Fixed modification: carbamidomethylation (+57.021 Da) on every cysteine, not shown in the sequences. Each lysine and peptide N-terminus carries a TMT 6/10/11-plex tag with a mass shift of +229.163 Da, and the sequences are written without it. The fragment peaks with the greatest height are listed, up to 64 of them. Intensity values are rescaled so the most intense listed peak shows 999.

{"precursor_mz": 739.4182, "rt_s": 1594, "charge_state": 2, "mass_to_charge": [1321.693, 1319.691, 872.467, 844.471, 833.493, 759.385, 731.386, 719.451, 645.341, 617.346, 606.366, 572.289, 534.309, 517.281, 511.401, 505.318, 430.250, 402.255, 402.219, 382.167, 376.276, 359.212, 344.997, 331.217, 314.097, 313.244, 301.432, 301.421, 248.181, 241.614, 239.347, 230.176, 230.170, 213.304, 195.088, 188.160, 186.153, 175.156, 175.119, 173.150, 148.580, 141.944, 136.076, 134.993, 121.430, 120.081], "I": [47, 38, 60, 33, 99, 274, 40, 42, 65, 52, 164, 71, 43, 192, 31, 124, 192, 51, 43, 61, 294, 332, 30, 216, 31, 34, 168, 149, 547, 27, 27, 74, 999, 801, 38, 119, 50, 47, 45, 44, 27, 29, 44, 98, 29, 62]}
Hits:
* EASQNITEK (prob. 0.99)
Formula: C57[13C]8H110N14[15N]2O22 | Calculated mass: 1476.8190 Da | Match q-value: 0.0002 | Measured neutral mass: 1476.822 Da
Fragment ions:
| m/z | ion |
|---|---|
| 376.276 | y1 |
| 505.318 | y2 |
| 606.366 | y3 |
| 719.451 | y4 |
| 833.493 | y5 |
| 359.212 | b1 |
| 430.250 | b2 |
| 517.281 | b3 |
| 645.341 | b4 |
| 759.385 | b5 |
| 872.467 | b6 |
| 331.217 | a1 |
| 402.255 | a2 |
| 617.346 | a4 |
| 731.386 | a5 |
| 844.471 | a6 |
| 230.170 | tag ion |

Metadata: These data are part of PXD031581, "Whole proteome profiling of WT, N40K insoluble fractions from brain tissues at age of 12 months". Biological source: Mus musculus. The sample: run type: fraction series; material: hippocampus; time: 12 months of age; extract: RIPA-insoluble fraction (8 M urea, 2% SDS); tmt mix: wild type and N40K transgenic; fraction: 28. Proteins were proteolysed with trypsin. Instrument: Q Exactive HF, HCD.